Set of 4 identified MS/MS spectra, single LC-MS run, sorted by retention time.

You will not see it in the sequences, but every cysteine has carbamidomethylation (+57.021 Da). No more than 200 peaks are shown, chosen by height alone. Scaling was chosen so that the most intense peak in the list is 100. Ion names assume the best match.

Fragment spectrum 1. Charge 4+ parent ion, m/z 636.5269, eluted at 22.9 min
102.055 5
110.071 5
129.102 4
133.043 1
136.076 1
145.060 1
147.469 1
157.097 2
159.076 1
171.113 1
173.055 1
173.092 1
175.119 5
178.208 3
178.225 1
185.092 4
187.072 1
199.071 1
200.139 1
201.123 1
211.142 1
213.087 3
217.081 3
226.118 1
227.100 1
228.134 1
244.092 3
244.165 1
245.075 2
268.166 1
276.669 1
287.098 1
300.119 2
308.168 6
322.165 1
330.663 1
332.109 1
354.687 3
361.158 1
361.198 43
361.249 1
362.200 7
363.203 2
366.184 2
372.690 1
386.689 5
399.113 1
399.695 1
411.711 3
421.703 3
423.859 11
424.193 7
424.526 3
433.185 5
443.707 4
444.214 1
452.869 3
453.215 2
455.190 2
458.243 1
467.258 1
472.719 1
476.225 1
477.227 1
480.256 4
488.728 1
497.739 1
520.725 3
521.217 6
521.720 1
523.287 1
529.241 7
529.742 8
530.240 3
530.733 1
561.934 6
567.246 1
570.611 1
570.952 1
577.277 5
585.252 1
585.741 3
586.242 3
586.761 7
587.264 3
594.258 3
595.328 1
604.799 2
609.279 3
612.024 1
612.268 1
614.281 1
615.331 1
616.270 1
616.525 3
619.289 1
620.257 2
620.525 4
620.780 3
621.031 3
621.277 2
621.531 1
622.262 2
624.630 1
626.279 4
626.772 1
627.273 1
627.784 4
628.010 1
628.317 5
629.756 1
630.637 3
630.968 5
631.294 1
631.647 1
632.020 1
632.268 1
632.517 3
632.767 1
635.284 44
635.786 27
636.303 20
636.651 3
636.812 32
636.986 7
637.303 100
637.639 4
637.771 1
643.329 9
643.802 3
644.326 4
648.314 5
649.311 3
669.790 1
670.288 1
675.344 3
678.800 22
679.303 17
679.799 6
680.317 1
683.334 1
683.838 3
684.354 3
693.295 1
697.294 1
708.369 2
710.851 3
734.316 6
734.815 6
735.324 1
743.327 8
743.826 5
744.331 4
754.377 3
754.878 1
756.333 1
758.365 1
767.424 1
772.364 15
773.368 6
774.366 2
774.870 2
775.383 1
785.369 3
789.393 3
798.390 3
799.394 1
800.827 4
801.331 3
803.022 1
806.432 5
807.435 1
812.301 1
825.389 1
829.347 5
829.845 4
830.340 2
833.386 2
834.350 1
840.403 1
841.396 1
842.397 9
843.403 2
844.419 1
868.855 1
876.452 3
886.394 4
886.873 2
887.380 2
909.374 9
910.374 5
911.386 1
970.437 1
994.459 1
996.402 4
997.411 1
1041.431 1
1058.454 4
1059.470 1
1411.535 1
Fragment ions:
175.119  y1+
361.198  y2+
476.225  y3+
577.277  y4+
648.314  y5+
785.369  y6+
842.397  y7+
421.703  y7++
970.437  y8+
529.241  y9++
586.761  y10++
423.859  y11+++
678.800  y12++
452.869  y12+++
743.327  y13++
800.827  y14++
829.347  y15++
756.333  y20+++
433.185  b3+
643.329  b5+
322.165  b5++
772.364  b6+
386.689  b6++
886.394  b7+
443.707  b7++
1058.454  b9+
529.742  b9++
594.258  b10++
631.294  y5-NH3+
825.389  y7-NH3+
626.772  y11-NH3++
669.790  y12-H2O++
734.316  y13-H2O++
213.087  b2-CH4SO+
626.279  b5-NH3+
708.369  b6-CH4SO+
754.377  b6-H2O+
994.459  b9-CH4SO+
1041.431  b9-NH3+
520.725  b9-H2O++
521.217  b9-NH3++
585.252  b10-H2O++
585.741  b10-NH3++
734.815  b13-H2O++
615.331  a5+
620.525  p-CH4SO++++
632.020  p-H2O++++
632.268  p-NH3++++
145.060  internal GD-CO
157.097  internal SP-CO
173.055  internal GD
173.092  internal AT
185.092  internal SP
199.071  internal ES-H2O
211.142  internal PL
217.081  internal ES
244.092  internal EN
245.075  internal DE
287.098  internal NGD
300.119  internal SPD
332.109  internal DES
622.262  internal PDSQGH
102.055  imm E
110.071  imm H
362.200  y2+ M+1
363.203  y2+ M+2
424.193  y11+++ M+1
424.526  y11+++ M+2
444.214  b7++ M+1
521.720  b9-NH3++ M+1
530.240  b9++ M+1
530.733  b9++ M+2
586.242  b10-NH3++ M+1
587.264  y10++ M+1
620.780  p-CH4SO++++ M+1
621.031  p-CH4SO++++ M+2
621.277  p-CH4SO++++ M+3
627.273  y11-NH3++ M+1
644.326  b5+ M+1
649.311  y5+ M+1
670.288  y12-H2O++ M+1
679.303  y12++ M+1
679.799  y12++ M+2
735.324  b13-H2O++ M+1
743.826  y13++ M+1
744.331  y13++ M+2
773.368  b6+ M+1
774.366  b6+ M+2
801.331  y14++ M+1
829.845  y15++ M+1
830.340  y15++ M+2
843.403  y7+ M+1
844.419  y7+ M+2
1059.470  b9+ M+1
Ranked matches:
1. M(ox)ERPLENGDESPDSQGHATDWR | 99%

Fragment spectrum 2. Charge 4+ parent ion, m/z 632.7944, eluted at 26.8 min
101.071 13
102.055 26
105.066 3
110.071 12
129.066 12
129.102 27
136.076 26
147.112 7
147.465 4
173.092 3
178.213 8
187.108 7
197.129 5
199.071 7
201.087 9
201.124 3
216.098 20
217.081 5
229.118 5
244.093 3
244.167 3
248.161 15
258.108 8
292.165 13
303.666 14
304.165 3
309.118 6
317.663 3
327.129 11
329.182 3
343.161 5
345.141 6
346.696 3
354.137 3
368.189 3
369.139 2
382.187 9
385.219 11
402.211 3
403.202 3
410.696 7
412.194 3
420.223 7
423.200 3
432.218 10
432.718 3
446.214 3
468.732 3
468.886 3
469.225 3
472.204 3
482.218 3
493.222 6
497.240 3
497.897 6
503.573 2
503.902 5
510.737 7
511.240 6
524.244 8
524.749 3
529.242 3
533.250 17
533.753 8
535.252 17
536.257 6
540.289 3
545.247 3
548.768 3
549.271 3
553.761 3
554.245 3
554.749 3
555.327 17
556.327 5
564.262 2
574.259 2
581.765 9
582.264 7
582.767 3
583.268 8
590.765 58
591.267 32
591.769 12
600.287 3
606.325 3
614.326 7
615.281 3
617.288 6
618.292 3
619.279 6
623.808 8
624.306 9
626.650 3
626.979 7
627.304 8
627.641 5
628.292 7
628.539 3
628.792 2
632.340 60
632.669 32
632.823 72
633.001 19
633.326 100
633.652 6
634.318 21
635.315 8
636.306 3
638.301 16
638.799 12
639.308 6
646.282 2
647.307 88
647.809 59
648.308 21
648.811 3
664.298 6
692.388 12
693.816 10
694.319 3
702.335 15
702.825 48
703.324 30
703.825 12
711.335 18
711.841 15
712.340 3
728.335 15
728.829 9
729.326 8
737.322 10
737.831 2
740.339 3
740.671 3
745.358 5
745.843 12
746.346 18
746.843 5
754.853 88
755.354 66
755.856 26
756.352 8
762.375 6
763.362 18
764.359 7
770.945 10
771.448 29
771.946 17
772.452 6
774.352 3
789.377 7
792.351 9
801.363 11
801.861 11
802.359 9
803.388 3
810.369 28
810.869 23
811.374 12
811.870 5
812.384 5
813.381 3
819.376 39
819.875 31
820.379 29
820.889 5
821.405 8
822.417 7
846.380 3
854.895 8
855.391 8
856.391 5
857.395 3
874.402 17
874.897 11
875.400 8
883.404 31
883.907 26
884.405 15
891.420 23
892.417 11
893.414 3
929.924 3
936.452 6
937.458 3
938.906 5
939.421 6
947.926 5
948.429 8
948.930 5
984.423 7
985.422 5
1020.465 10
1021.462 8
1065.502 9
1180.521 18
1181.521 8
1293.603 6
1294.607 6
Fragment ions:
147.112  y1+
248.161  y2+
385.219  y3+
555.327  y5+
692.388  y6+
346.696  y6++
936.452  y8+
468.732  y8++
1065.502  y9+
533.250  y9++
1180.521  y10+
590.765  y10++
1293.603  y11+
647.307  y11++
711.335  y12++
754.853  y13++
503.573  y13+++
819.376  y14++
854.895  y15++
883.404  y16++
947.926  y17++
746.346  y20+++
292.165  b2+
420.223  b3+
535.252  b4+
317.663  b5++
763.362  b6+
382.187  b6++
410.696  b7++
891.420  b8+
446.214  b8++
1020.465  b9+
510.737  b9++
554.245  b10++
129.102  y1-H2O+
368.189  y3-NH3+
524.244  y9-H2O++
581.765  y10-H2O++
638.301  y11-H2O++
702.335  y12-H2O++
702.825  y12-NH3++
745.843  y13-H2O++
810.369  y14-H2O++
846.380  y15-NH3++
939.421  y17-NH3++
402.211  b3-H2O+
403.202  b3-NH3+
617.288  b5-NH3+
745.358  b6-H2O+
874.402  b8-NH3+
545.247  b10-H2O++
628.292  p-H2O++++
628.539  p-NH3++++
129.066  internal GA
173.092  internal AE-CO
199.071  internal ES-H2O
201.087  internal AE
201.124  internal VE-CO
216.098  internal SQ
217.081  internal ES
229.118  internal VE
244.093  internal QD
258.108  internal EGA
327.129  internal ESQ-H2O
329.182  internal SQL
343.161  internal QDV
345.141  internal ESQ
472.204  internal QDVE
101.071  imm Q
102.055  imm E
110.071  imm H
136.076  imm Y
469.225  y8++ M+1
511.240  b9++ M+1
524.749  y9-H2O++ M+1
533.753  y9++ M+1
536.257  b4+ M+1
554.749  b10++ M+1
556.327  y5+ M+1
582.264  y10-H2O++ M+1
582.767  y10-H2O++ M+2
591.267  y10++ M+1
591.769  y10++ M+2
618.292  b5-NH3+ M+1
628.792  p-NH3++++ M+1
638.799  y11-H2O++ M+1
639.308  y11-H2O++ M+2
647.809  y11++ M+1
648.308  y11++ M+2
648.811  y11++ M+3
703.324  y12-NH3++ M+1
703.825  y12-NH3++ M+2
711.841  y12++ M+1
712.340  y12++ M+2
755.354  y13++ M+1
755.856  y13++ M+2
756.352  y13++ M+3
764.359  b6+ M+1
810.869  y14-H2O++ M+1
811.374  y14-H2O++ M+2
811.870  y14-H2O++ M+3
819.875  y14++ M+1
820.379  y14++ M+2
820.889  y14++ M+3
855.391  y15++ M+1
875.400  b8-NH3+ M+1
883.907  y16++ M+1
884.405  y16++ M+2
892.417  b8+ M+1
893.414  b8+ M+2
937.458  y8+ M+1
948.429  y17++ M+1
948.930  y17++ M+2
1021.462  b9+ M+1
1181.521  y10+ M+1
1294.607  y11+ M+1
Ranked matches:
1. YKQDVEGAESQLDEDEHGLHTK | 99%

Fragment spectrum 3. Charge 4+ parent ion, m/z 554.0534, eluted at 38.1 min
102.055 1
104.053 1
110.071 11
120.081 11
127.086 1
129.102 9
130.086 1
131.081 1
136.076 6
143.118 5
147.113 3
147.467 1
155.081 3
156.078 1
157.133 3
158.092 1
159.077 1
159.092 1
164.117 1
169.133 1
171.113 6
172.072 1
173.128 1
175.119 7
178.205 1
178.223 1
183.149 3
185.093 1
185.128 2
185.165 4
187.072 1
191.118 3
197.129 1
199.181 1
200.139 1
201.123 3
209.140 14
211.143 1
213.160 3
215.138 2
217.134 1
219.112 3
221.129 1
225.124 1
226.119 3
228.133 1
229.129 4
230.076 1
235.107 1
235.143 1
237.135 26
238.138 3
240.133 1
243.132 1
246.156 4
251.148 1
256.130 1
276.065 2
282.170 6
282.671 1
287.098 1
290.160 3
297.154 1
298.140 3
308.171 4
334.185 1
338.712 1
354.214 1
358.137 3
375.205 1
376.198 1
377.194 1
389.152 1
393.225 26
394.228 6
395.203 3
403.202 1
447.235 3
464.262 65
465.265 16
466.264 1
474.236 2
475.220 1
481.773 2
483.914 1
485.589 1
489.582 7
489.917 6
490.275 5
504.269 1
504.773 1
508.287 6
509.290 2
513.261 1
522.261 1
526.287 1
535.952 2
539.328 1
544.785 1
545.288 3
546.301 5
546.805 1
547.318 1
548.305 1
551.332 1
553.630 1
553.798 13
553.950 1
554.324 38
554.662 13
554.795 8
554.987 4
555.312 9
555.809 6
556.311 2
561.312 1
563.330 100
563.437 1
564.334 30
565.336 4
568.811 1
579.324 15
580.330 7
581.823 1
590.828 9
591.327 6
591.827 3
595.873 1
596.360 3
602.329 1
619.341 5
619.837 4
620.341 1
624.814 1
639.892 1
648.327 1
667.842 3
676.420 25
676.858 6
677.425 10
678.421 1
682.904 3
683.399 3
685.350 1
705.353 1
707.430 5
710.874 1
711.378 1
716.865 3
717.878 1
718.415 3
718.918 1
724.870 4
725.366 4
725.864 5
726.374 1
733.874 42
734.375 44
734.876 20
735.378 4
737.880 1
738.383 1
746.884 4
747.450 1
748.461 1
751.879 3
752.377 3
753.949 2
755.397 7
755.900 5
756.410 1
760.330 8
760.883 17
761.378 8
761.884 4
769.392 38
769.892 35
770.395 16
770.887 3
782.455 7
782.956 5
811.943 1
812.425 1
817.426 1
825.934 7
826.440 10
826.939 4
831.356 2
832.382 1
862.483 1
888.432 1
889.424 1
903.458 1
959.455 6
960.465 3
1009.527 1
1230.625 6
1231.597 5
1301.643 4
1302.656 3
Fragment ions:
175.119  y1+
246.156  y2+
393.225  y3+
464.262  y4+
563.330  y5+
282.170  y5++
676.420  y6+
338.712  y6++
747.450  y7+
862.483  y8+
676.858  y13++
705.353  y14++
237.135  b2+
308.171  b3+
395.203  b4+
508.287  b5+
579.324  b6+
707.430  b7+
354.214  b7++
481.773  b10++
590.828  b12++
619.341  b13++
733.874  b15++
489.582  b15+++
769.392  b16++
513.261  b16+++
825.934  b17++
158.092  y1-NH3+
229.129  y2-NH3+
376.198  y3-NH3+
447.235  y4-NH3+
546.301  y5-NH3+
377.194  b4-H2O+
490.275  b5-H2O+
561.312  b6-H2O+
581.823  b12-H2O++
667.842  b14-NH3++
724.870  b15-H2O++
725.366  b15-NH3++
760.883  b16-NH3++
817.426  b17-NH3++
209.140  a2+
551.332  a6+
127.086  internal PG-CO
131.081  internal AS-CO
143.118  internal VA-CO
155.081  internal PG
157.133  internal LA-CO
159.077  internal AS
171.113  internal VA
172.072  internal GN
173.128  internal SL-CO
185.128  internal LA
185.165  internal IV-CO
187.072  internal DA
191.118  internal FA-CO
200.139  internal AK
201.123  internal SL
213.160  internal IV
219.112  internal FA
230.076  internal ND
256.130  internal PGT
287.098  internal GND
358.137  internal AGND
403.202  internal PGTF
474.236  internal PGTFA
110.071  imm H
120.081  imm F
238.138  b2+ M+1
282.671  y5++ M+1
394.228  y3+ M+1
465.265  y4+ M+1
466.264  y4+ M+2
489.917  b15+++ M+1
509.290  b5+ M+1
564.334  y5+ M+1
565.336  y5+ M+2
580.330  b6+ M+1
591.327  b12++ M+1
591.827  b12++ M+2
619.837  b13++ M+1
620.341  b13++ M+2
677.425  y6+ M+1
678.421  y6+ M+2
725.864  b15-NH3++ M+1
726.374  b15-NH3++ M+2
734.375  b15++ M+1
734.876  b15++ M+2
735.378  b15++ M+3
748.461  y7+ M+1
761.378  b16-NH3++ M+1
761.884  b16-NH3++ M+2
769.892  b16++ M+1
770.395  b16++ M+2
770.887  b16++ M+3
826.440  b17++ M+1
826.939  b17++ M+2
Ranked matches:
1. HVASLAKPGTFAGNDAIVAFAR | 99%

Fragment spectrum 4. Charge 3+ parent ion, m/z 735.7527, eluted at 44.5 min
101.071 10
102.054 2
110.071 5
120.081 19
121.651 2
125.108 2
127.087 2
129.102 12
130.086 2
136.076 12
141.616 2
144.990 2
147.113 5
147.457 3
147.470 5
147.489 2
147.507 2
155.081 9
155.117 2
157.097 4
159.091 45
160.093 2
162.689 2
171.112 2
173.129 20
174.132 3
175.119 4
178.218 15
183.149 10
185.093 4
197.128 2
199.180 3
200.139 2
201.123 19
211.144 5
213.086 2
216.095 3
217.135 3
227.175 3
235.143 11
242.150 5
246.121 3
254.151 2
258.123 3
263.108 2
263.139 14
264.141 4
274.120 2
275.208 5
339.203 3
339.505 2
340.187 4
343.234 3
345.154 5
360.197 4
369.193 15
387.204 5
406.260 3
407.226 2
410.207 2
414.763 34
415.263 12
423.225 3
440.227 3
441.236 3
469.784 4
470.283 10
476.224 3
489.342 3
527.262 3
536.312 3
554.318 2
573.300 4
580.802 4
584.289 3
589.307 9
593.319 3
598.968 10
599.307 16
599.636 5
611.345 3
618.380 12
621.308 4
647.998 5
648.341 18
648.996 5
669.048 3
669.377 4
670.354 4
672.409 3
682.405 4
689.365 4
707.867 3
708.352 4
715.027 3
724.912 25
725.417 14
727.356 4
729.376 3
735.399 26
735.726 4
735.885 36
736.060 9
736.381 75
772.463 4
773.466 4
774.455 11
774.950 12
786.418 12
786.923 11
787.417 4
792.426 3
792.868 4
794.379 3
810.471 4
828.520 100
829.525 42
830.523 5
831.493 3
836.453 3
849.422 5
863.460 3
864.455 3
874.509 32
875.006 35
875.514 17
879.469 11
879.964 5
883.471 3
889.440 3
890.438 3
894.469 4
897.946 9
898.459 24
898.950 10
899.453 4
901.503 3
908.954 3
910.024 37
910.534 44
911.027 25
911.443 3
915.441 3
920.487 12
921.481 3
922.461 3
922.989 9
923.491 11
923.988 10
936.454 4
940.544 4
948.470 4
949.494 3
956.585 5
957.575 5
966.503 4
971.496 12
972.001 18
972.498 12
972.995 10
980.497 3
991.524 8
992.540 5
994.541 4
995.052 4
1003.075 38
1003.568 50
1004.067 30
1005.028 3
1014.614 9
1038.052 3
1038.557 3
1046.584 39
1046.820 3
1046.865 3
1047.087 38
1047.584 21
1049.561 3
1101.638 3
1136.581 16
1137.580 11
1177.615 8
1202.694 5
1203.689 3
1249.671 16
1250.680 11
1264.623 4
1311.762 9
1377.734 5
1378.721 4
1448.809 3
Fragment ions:
147.113  y1+
275.208  y2+
489.342  y4+
618.380  y5+
828.520  y7+
414.763  y7++
956.585  y8+
1311.762  y13+
1448.809  y14+
724.912  y14++
774.455  y15++
874.509  y17++
910.024  y18++
1003.075  y19++
669.048  y19+++
1046.584  y20++
201.123  b2+
387.204  b3+
894.469  b8+
1136.581  b12+
1249.671  b13+
1377.734  b14+
689.365  b14++
129.102  y1-H2O+
130.086  y1-NH3+
469.784  y8-H2O++
470.283  y8-NH3++
901.503  y18-NH3++
994.541  y19-NH3++
1038.052  y20-NH3++
369.193  b3-H2O+
440.227  b4-H2O+
527.262  b5-H2O+
729.376  b15-NH3++
173.129  a2+
183.149  internal PI-CO
211.144  internal PI
242.150  internal LQ
246.121  internal SW-CO
258.123  internal WA
274.120  internal SW
339.203  internal LQP
340.187  internal PIE
343.234  internal TLK
345.154  internal SWA
441.236  internal PIET
554.318  internal PIETL
682.405  internal PIETLK
101.071  imm Q
102.054  imm E
110.071  imm H
159.091  imm W
160.093  imm W M+1
174.132  a2+ M+1
415.263  y7++ M+1
669.377  y19+++ M+1
725.417  y14++ M+1
774.950  y15++ M+1
829.525  y7+ M+1
830.523  y7+ M+2
875.006  y17++ M+1
875.514  y17++ M+2
910.534  y18++ M+1
911.027  y18++ M+2
957.575  y8+ M+1
995.052  y19-NH3++ M+1
1003.568  y19++ M+1
1004.067  y19++ M+2
1038.557  y20-NH3++ M+1
1047.087  y20++ M+1
1047.584  y20++ M+2
1137.580  b12+ M+1
1250.680  b13+ M+1
1378.721  b14+ M+1
Ranked matches:
1. LSWASLVHGGGALQPIETLKK | 99%

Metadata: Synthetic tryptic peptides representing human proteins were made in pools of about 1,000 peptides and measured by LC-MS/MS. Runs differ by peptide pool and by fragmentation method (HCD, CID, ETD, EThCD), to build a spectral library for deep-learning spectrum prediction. Conditions of this sample: run type: standard; material: synthetic tryptic peptide pool. Data were collected with HCD fragmentation on Orbitrap Fusion ETD. The peptides are synthetic standards.